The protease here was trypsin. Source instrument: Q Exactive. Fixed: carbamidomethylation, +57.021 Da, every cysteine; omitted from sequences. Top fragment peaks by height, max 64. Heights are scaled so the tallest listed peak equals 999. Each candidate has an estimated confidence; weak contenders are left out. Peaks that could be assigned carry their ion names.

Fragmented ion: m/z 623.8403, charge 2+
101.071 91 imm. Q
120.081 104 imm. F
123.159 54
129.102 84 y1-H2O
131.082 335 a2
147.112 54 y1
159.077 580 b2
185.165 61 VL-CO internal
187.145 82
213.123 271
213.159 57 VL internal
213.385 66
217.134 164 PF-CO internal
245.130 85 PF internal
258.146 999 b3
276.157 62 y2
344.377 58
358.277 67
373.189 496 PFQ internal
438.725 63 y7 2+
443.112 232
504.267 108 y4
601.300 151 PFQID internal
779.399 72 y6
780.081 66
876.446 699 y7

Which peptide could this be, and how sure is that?
SAVLPFQIDEK [very strong, 99%]

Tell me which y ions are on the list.
y1, y2, y4, y6 and y7.

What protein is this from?
Aspartate--tRNA(Asp/Asn) ligase (aspS, A0AA87TEY6, Treponema medium), residues 110 to 120.